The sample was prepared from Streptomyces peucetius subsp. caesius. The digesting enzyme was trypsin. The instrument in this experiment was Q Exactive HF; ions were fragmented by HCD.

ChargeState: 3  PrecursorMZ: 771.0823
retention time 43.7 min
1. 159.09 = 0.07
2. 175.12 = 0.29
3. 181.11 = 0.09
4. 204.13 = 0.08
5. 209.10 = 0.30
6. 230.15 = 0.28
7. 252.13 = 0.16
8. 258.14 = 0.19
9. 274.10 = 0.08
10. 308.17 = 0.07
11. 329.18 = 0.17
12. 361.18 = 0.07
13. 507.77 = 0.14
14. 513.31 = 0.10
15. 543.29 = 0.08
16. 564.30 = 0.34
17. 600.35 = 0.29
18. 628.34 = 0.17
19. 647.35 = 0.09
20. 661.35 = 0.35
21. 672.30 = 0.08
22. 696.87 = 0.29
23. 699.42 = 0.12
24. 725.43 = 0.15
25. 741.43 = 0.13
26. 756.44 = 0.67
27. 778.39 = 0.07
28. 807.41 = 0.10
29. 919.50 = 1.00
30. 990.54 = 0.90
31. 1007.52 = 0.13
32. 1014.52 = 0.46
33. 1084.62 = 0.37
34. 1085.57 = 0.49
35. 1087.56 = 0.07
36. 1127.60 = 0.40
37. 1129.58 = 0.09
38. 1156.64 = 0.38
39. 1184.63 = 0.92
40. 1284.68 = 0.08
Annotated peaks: 175.12 y1, 513.31 y5, 600.35 y6, 699.42 y7, 756.44 y8, 919.50 y9, 990.54 y10, 1127.60 y11, 564.30 y11++, 628.34 b6, 741.43 b7, 1014.52 b10, 507.77 b10++, 543.29 b11++, 1184.63 b12, 661.35 b13++, 696.87 b14++, 778.39 b15++, 1156.64 a12, 181.11 internal HA-CO, 209.10 internal HA, 274.10 internal SAD, 308.17 internal AVH
Proposed peptides:
- TRDVGVLSADAVHAYGVSGPIAR (high, 99%)
Mass error: +7.4 ppm; Intensity explained: 74%; Backbone bonds with an ion: 12 of 22; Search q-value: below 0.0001; Observed mass: 2310.225 Da; Order not shown by the fragments: T1-V6, S8-D10, G19-A22